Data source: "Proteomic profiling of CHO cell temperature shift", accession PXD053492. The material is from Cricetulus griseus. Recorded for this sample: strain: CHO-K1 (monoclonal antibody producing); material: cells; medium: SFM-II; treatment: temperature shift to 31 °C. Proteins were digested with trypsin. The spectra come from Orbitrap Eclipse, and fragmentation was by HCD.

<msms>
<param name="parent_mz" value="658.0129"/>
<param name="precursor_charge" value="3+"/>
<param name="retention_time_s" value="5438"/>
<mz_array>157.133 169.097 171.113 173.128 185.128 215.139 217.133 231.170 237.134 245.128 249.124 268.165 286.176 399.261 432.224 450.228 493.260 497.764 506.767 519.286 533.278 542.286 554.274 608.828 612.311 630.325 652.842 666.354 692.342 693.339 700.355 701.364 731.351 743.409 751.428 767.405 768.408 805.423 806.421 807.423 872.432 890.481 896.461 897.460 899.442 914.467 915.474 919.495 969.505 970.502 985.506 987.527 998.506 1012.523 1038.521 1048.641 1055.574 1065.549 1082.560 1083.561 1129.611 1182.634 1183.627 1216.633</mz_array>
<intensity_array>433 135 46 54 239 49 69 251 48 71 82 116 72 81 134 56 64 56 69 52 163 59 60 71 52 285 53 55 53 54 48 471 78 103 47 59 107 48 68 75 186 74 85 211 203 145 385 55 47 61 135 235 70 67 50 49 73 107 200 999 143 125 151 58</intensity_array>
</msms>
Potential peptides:
- KLVEQC[Carbamidomethyl]NLPFLPTPMGK, 90%
Modifications: carbamidomethylation on C6
Molecular formula: C89H146N22O24S2
Intensity explained: 23%
Cleavages seen: 7 of 16
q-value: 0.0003
Residues the ladder does not order: K1-N7, P14-K17
Annotation:
  432.224 y4
  493.260 b8++
  533.278 y5
  612.311 y6-H2O
  630.325 y6
  743.409 y7
  872.432 b7
  890.481 y8
  969.505 y9-H2O
  970.502 y9-NH3
  985.506 b8
  987.527 y9
  1065.549 b9-NH3
  1082.560 b9